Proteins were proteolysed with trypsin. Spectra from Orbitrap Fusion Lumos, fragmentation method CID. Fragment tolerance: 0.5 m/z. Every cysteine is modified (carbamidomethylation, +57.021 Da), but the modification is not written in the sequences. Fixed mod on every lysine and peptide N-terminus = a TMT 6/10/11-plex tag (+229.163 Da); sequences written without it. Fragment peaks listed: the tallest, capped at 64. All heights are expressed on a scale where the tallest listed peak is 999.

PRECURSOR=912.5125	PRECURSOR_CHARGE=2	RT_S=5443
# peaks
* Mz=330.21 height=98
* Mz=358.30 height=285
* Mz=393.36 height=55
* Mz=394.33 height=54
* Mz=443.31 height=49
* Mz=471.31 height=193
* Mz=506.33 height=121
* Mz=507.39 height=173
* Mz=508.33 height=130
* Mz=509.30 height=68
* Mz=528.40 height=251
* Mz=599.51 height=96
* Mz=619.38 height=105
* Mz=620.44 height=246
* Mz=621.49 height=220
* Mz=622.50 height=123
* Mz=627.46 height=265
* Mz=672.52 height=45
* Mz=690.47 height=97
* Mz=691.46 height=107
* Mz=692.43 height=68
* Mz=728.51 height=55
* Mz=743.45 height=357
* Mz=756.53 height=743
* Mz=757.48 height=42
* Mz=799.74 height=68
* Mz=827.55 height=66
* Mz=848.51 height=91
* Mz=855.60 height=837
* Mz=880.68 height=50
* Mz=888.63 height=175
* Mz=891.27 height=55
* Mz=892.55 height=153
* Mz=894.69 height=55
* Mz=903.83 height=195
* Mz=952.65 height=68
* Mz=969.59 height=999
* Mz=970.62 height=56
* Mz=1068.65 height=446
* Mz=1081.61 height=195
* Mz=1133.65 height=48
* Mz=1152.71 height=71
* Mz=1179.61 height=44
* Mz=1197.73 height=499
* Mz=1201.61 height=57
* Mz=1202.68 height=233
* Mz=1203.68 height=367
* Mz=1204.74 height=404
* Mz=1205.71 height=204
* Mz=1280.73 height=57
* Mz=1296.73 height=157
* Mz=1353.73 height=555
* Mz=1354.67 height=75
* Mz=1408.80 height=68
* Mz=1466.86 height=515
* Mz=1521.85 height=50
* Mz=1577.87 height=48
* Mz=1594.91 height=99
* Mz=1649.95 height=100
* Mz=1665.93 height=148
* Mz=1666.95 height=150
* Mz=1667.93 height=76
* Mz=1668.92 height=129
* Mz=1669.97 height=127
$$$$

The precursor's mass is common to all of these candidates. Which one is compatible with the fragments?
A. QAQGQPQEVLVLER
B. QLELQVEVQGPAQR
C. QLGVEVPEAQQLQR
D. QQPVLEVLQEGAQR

C, i.e. QLGVEVPEAQQLQR.

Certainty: 0.99
Annotated peaks: 672.52 y5, 743.45 y6, 969.59 y8, 1068.65 y9, 1197.73 y10, 1296.73 y11, 1353.73 y12, 1466.86 y13, 358.30 b1, 471.31 b2, 528.40 b3, 627.46 b4, 756.53 b5, 855.60 b6, 952.65 b7, 1081.61 b8, 1152.71 b9, 1280.73 b10, 1408.80 b11, 1521.85 b12, 1649.95 b13, 1179.61 y10-H2O, 330.21 a1, 443.31 a2, 728.51 a5, 827.55 a6, 599.51 a4 or y10²⁺, 903.83 precursor-H2O²⁺, 757.48 b5+i, 970.62 y8+i, 1354.67 y12+i